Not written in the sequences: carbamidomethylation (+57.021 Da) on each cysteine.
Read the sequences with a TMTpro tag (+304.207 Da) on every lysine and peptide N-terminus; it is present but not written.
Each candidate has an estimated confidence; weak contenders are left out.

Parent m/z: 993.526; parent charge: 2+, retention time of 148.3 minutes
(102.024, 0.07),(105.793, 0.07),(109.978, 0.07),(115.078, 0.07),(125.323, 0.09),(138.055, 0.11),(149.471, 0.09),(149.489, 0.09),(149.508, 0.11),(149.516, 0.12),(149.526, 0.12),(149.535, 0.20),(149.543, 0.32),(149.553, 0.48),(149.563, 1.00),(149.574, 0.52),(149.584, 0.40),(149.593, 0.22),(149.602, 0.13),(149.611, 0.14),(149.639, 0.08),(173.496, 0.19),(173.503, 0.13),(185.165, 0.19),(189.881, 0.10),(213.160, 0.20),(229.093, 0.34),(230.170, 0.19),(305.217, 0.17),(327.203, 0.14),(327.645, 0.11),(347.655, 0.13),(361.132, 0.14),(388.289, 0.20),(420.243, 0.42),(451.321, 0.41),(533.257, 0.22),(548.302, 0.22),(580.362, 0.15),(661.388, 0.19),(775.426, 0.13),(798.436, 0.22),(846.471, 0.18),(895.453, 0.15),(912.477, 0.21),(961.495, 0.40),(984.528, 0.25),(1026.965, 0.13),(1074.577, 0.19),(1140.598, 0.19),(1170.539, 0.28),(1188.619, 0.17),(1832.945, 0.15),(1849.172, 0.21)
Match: DQLNADLNSMEK
Probability: 99%
Mods: only the fixed ones | Theoretical neutral mass: 1985.0385 Da | Explained intensity: 33% | Backbone bonds with an ion: 10 of 11 | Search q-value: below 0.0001 | Neutral mass: 1985.037 Da
Fragment annotation: b1 (420.243) | y1 (451.321) | b6 (961.495) | prec-18^2+ (984.528) | y4 (798.436) | b2 (548.302) | y5 (912.477) | b7 (1074.577) | y7 (1140.598) | b3 (661.388) | b5 (846.471) | whole tag (305.217) | b8 (1188.619) | y5-17 (895.453) | y2 (580.362) | b4 (775.426)

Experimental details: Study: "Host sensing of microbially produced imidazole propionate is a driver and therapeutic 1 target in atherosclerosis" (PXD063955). The origin of the sample is Mus musculus. Digestion of the proteins employed trypsin. Fragmentation was carried out by HCD, with Orbitrap Fusion as the instrument.